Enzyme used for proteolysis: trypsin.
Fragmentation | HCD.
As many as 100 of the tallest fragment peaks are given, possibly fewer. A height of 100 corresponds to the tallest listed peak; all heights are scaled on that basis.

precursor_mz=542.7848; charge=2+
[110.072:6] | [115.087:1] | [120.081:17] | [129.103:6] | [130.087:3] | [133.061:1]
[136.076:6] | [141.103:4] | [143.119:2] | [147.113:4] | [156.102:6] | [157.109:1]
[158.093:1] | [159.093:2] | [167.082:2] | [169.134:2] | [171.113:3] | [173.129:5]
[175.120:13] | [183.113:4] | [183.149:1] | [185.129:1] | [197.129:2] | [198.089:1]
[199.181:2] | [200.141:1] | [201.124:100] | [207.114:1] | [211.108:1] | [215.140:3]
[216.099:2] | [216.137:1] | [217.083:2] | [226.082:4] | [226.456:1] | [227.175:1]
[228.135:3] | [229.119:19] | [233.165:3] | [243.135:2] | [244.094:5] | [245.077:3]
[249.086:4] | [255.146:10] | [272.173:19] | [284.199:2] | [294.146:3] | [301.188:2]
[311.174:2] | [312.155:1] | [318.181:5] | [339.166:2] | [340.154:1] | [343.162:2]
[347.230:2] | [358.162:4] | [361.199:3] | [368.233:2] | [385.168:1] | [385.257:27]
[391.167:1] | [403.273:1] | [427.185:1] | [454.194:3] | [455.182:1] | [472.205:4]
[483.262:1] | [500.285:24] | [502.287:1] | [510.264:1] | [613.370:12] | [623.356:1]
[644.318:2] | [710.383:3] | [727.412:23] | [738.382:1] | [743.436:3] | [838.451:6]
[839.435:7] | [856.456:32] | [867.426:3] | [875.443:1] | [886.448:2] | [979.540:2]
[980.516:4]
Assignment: DIENIDLPR (prob. 0.99)
Chemical formula: C46H77N13O17; Calculated mass: 1083.5560 Da; Intensity explained: 70%; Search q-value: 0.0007; Residues the ladder does not order: D1-I2
Peaks accounted for:
201.124,a2
856.456,y7
385.257,y3
500.285,y4
727.412,y6
229.119,b2
272.173,y2
175.120,y1
613.370,y5
255.146,y2-17
839.435,y7-17
838.451,y7-18
244.094,int. EN
226.082,int. EN-18
358.162,b3
472.205,b4
710.383,y6-17
454.194,b4-18
215.140,int. IE-28
228.135,int. NI
243.135,int. IE
343.162,int. NID
216.099,int. EN-28
368.233,y3-17
455.182,b4-17
157.109,y1-18
158.093,y1-17
200.141,int. NI-28
340.154,b3-18
483.262,y4-17
211.108,b2-18